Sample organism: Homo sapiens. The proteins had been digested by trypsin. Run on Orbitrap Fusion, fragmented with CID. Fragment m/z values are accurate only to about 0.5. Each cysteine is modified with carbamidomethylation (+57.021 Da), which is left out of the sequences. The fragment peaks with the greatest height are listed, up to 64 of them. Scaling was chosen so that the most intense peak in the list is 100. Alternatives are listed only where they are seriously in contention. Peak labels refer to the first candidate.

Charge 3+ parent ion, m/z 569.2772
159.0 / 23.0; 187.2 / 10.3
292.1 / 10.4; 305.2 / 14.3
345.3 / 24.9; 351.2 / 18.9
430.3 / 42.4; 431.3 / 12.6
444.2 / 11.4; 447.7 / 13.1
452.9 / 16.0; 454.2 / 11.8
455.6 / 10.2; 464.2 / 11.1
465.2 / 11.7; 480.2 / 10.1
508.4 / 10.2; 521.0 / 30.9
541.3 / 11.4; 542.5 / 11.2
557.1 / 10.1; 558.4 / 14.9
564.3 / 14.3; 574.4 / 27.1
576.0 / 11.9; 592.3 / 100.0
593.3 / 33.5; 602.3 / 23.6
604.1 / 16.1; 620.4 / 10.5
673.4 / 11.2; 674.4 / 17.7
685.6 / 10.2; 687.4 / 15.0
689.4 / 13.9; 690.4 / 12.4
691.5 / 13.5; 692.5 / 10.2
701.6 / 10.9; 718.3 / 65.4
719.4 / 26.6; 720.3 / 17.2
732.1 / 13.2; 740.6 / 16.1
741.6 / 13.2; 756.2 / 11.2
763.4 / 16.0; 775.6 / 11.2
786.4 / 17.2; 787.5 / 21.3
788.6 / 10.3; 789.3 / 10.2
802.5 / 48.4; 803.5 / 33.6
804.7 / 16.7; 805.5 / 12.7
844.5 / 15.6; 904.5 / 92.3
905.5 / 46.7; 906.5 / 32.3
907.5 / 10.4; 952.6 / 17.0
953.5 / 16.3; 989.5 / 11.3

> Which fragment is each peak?
430.3: y3
558.4: y4
718.3: y5
904.5: y6
452.9: y6^2+
592.3: b5
689.4: b6
345.3: b6^2+
802.5: b7
687.4: b11^2+
541.3: y4-NH3
159.0: imm. W
431.3: y3 iso1
593.3: b5 iso1
719.4: y5 iso1
905.5: y6 iso1

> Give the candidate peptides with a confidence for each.
EHPDLPLWCQPWK (very strong, 99%)

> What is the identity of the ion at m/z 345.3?
Ion b6^2+ is the peak at m/z 345.3: the first 6 residues (EHPDLP), charge 2+.

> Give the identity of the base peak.
m/z 592.3, ion b5, the first 5 residues (EHPDL), charge 1+.

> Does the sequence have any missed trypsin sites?
No.